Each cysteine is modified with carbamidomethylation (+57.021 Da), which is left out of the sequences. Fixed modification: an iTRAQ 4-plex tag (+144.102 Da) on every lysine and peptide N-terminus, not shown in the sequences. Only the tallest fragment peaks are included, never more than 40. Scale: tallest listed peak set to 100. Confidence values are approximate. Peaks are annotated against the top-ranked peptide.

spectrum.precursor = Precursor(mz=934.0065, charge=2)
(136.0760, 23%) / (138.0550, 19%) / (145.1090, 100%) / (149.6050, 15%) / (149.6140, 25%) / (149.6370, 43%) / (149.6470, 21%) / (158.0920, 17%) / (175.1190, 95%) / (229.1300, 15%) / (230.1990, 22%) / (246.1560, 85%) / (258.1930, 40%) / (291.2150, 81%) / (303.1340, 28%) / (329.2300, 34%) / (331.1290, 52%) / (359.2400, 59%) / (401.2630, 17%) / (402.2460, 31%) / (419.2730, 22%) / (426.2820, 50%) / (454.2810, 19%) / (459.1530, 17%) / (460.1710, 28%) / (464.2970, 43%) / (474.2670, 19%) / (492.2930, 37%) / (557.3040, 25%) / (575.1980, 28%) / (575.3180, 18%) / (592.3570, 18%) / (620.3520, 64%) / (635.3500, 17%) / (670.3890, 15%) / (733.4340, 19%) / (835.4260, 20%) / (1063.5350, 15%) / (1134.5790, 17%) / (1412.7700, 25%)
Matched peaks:
* 136.0760 = imm(Y)
* 145.1090 = tag ion
* 230.1990 = a1
* 258.1930 = b1
* 291.2150 = y1
* 329.2300 = b2
* 401.2630 = y2-H2O
* 402.2460 = y2-NH3
* 419.2730 = y2
* 464.2970 = a3
* 492.2930 = b3
* 592.3570 = a4
* 620.3520 = b4
* 635.3500 = y4
* 733.4340 = b5
* 835.4260 = y6
* 1063.5350 = y8
* 1134.5790 = y9
Rank 1: IAYQLAVEAESEQK - 99%
Monoisotopic mass: 1865.9978 Da
Precursor mass error: +0.3 ppm
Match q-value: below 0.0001
Residues whose order the peaks leave open: V7-E8, A9-E10, S11-E12

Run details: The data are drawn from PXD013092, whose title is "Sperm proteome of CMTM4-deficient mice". Species: Mus musculus. The sample: material: sperm; itraq mix: Cmtm4 knockout and wild type. Peptides were produced with trypsin as the protease. The experiment used Q Exactive as its mass spectrometer.